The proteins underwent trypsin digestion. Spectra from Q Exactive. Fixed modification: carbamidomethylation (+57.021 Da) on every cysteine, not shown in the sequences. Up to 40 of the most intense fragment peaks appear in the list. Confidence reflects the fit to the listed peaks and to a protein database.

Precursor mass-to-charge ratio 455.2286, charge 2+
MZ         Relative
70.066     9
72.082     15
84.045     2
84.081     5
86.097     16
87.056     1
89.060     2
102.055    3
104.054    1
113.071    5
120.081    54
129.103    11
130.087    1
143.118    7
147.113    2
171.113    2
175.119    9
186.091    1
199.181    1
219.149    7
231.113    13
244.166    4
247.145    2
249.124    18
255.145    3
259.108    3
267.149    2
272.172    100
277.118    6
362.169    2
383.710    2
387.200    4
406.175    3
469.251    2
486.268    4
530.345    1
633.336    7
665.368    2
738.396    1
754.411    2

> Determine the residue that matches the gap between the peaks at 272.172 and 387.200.
With a residue mass of 115.027, aspartate (D) matches the gap of 115.028.

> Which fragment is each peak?
ion	m/z
y1 +R	175.119
y2 +P	272.172
y3 +D	387.200
y4 +V	486.268
y5 +F	633.336
b2 +EF	277.118
y2-NH3	255.145
b2-H2O	259.108
b3-H2O	406.175
a1	102.055
a2	249.124
int(FV-CO)	219.149
int(FV)	247.145
int(FVD)	362.169
Imm-P	70.066
Imm-V	72.082
Imm-E-H2O	84.045
Imm-F	120.081

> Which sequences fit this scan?
1. EFFVDPR (0.99)

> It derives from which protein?
Multidrug transporter (WT26_02950, A0A1B4PM26, Burkholderia cepacia), residues 70 to 76 (shared; other genes: 45).

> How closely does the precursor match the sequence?
Taking 455.2269 as the calculated m/z, the error equals +3.8 ppm.

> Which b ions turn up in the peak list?
b2.

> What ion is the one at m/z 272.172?
Peak m/z 272.172 -> y2: the last 2 residues (PR), charge 1+.